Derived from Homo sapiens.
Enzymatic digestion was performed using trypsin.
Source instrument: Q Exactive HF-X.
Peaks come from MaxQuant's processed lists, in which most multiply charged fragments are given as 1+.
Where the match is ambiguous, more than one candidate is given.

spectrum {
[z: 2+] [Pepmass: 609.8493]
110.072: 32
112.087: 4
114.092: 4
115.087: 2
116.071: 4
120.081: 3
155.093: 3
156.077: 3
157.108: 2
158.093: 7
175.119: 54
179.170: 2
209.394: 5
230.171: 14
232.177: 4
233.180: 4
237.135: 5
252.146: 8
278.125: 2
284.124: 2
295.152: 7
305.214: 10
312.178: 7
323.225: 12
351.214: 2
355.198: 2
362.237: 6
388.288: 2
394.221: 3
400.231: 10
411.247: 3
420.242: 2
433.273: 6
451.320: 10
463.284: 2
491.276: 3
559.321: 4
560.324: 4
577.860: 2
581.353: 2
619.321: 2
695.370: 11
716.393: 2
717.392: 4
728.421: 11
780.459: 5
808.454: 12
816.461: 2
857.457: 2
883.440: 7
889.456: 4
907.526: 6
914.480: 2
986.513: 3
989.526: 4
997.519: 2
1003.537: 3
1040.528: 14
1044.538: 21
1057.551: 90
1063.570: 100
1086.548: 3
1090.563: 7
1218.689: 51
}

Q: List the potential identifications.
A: (+304.21)-GEFGIVHR (99%)

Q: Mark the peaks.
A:
- H immonium, 110.07
- R-NH3 immonium, 112.09
- F immonium, 120.08
- y1-H2O+, 157.11
- y1-NH3+, 158.09
- y1+, 175.12
- y2-NH3+, 295.15
- intact tag, 305.21
- y2+, 312.18
- b1+, 362.24
- y3-NH3+, 394.22
- y3+, 411.25
- a2+, 463.28
- b2+, 491.28
- y5+, 581.35
- b4+, 695.37
- y6+, 728.42
- a5+, 780.46
- b5+, 808.45
- y7+, 857.46
- b6+, 907.53
- precursor+, 1218.69

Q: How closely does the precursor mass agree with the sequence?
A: We calculate m/z 609.8493, so the error is -0.1 ppm.

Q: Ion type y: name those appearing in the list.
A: y1, y2, y3, y5, y6 and y7.

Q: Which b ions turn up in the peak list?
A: b1, b2, b4, b5 and b6.